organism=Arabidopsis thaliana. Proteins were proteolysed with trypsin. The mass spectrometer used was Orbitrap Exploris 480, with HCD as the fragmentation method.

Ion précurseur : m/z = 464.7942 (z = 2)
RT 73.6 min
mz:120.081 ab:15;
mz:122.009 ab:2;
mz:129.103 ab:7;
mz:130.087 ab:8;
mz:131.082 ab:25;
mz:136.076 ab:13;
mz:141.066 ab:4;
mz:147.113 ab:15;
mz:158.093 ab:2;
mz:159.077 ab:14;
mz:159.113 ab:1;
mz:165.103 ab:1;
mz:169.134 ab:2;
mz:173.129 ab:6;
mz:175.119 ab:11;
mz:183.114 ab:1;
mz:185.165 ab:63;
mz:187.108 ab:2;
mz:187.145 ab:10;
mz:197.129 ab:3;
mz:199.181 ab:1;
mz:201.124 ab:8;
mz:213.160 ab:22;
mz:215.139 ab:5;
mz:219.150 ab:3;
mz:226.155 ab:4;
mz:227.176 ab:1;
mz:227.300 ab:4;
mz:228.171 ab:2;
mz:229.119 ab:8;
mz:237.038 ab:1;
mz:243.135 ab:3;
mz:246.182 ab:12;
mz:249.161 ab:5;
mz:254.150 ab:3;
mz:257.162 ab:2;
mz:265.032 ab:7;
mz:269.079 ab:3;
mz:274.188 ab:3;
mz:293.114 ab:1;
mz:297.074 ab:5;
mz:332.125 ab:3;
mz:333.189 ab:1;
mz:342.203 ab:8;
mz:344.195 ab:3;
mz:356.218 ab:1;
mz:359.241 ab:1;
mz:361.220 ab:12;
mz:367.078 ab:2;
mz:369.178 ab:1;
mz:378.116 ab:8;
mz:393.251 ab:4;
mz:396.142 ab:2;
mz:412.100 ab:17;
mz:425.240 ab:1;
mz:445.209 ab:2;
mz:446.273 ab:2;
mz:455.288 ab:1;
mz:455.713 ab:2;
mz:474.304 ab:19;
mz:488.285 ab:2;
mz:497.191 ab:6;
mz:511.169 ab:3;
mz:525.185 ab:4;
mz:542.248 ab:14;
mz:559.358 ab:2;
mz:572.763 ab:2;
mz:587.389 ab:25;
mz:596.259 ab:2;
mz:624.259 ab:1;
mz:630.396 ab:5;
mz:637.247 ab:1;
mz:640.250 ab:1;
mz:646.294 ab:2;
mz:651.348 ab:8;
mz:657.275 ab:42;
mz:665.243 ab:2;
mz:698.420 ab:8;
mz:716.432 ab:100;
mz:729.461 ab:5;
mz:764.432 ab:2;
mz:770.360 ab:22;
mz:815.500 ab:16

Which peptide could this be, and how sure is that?
LVELLSVR
Confidence in the match: 0.99
Not ruled out: none

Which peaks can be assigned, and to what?
175.119: y1; 274.188: y2; 361.220: y3; 474.304: y4; 587.389: y5; 716.432: y6; 815.500: y7; 213.160: b2; 342.203: b3; 455.288: b4; 158.093: y1-NH3; 257.162: y2-NH3; 344.195: y3-NH3; 698.420: y6-H2O; 185.165: a2; 159.113: int(SV-CO); 173.129: int(LS-CO); 183.114: int(LS-H2O); 187.108: int(SV); 199.181: int(LL-CO); 201.124: int(LS); 215.139: int(EL-CO); 227.176: int(LL); 229.119: int(VE); 243.135: int(EL); 356.218: int(ELL)

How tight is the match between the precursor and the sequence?
Calculated m/z 464.7949 implies an error of -1.6 ppm.

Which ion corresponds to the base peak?
The m/z 716.432 peak is y6, meaning the last 6 residues (ELLSVR), charge 1+.

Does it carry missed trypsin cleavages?
No.

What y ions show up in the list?
y1, y2, y3, y4, y5, y6 and y7.